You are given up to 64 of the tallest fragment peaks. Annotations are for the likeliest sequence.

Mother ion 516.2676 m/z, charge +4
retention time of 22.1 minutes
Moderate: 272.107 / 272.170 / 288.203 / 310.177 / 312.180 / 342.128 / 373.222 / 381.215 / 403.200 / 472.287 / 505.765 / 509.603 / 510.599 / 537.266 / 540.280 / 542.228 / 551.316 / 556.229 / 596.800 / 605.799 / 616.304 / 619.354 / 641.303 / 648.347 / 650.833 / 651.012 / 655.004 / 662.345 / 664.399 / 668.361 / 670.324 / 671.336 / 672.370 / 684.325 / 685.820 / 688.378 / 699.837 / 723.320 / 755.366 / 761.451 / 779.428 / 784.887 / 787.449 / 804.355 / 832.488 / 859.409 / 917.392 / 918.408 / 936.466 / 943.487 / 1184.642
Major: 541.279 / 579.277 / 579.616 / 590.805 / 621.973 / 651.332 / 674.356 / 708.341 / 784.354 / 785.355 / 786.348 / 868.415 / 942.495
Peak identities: y_2 (310.177), y_3 (381.215), y_5 (551.316), y_6 (664.399), y_7 (779.428), y_8 (942.495), y_9++ (540.280), y_10++ (590.805), y_13++ (755.366), y_15++ (868.415), y_15+++ (579.277), y_16+++ (621.973), y_17+++ (655.004), b_6 (668.361), b_12++ (699.837), b_14++ (784.887), y_15-H2O++ (859.409), b_6-NH3 (651.332), internal PED (342.128), internal PEDVD (556.229), y_15+++ iso1 (579.616)
Assignment: VVKPEDVDTHYDLGIAYK
Assignment confidence: 99%
Molecular formula: C94H144N22O30; Calculated mass: 2061.0419 Da; Error: -0.3 ppm; Bonds covered: 14 of 17; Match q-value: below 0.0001; Organism: Myxococcus xanthus; Precursor neutral mass: 2061.041 Da

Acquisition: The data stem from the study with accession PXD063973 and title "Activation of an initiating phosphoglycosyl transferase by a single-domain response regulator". The specimen is from Myxococcus xanthus DK 1622. Recorded for this sample: strain: DK1622 background; material: cells. The proteins underwent trypsin digestion. Fragmentation by HCD; spectra measured on Orbitrap Exploris 480.